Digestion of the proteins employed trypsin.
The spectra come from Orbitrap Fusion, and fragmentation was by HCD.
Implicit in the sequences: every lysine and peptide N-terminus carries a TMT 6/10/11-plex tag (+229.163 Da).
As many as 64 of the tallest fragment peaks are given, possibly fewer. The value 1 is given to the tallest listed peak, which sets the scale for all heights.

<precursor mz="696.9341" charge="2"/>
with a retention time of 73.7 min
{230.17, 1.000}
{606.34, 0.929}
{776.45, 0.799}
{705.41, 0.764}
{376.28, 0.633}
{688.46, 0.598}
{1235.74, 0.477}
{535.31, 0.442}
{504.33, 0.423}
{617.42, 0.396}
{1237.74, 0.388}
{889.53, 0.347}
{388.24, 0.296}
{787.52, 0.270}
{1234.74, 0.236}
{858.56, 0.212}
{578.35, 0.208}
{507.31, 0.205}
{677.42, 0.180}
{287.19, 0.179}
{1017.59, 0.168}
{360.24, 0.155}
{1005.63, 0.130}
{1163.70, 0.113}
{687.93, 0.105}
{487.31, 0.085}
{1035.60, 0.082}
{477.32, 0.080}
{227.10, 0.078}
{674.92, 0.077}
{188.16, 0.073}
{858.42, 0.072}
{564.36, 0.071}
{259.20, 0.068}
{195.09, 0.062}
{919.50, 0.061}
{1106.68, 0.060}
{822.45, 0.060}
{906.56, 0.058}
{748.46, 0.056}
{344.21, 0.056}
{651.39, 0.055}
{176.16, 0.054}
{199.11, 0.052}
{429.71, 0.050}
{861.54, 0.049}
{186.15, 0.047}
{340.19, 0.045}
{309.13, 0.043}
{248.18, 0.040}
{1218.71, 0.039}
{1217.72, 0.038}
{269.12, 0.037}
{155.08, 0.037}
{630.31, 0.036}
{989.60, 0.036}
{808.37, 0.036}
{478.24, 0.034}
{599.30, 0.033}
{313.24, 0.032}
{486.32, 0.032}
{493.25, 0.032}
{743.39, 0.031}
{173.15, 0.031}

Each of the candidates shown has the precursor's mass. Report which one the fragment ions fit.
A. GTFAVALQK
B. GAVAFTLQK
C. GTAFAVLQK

Choice A, GTFAVALQK. b and y ion matches: 16 for A, 8 for B and 12 for C.

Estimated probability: 99%
Labelled peaks: [(230.17, "cleaved tag"), (259.20, "a1+"), (287.19, "b1+"), (360.24, "a2+"), (376.28, "y1+"), (388.24, "b2+"), (486.32, "y2-H2O+"), (487.31, "y2-NH3+"), (504.33, "y2+"), (507.31, "a3+"), (535.31, "b3+"), (578.35, "a4+"), (606.34, "b4+"), (617.42, "y3+"), (677.42, "a5+"), (687.93, "precursor-H2O++"), (688.46, "y4+"), (705.41, "b5+"), (748.46, "a6+"), (776.45, "b6+"), (787.52, "y5+"), (858.56, "y6+"), (861.54, "a7+"), (889.53, "b7+"), (989.60, "a8+"), (1005.63, "y7+"), (1017.59, "b8+"), (1106.68, "y8+")]